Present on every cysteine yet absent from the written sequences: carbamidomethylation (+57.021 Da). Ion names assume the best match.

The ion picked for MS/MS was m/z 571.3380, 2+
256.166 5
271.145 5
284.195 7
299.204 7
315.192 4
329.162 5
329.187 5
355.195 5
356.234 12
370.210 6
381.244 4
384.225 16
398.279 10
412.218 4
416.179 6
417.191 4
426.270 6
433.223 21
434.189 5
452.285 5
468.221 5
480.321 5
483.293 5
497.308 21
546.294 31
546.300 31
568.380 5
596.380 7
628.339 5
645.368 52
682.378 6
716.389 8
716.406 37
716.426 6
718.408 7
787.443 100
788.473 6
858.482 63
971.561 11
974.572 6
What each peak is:
787.44 → y8
858.48 → y9
645.37 → y6
716.41 → y7
546.30 → y5
433.22 → y4
497.31 → b6
971.56 → y10
398.28 → a5
284.20 → b3
596.38 → b7
426.27 → b5
628.34 → y6-NH3
329.16 → y3-NH3
256.17 → internal-IAA
568.38 → a7
Assignment: GLIAAAVLSGNR
Assignment confidence: 99%
Share of listed intensity explained: 69% | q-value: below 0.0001 | Protein match: Aconitate hydratase (acnA, Q57FS8) | Position in protein: 524-535 | Residues the ladder does not order: G1-L2, S9-R12

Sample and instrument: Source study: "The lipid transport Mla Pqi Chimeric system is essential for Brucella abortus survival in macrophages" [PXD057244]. The sample originates from Brucella abortus. The sample: material: cell lysate; extract: Strep-tag affinity pull-down of MpcA (MagStrep XT beads). The proteins were cleaved with trypsin. Run on timsTOF Pro.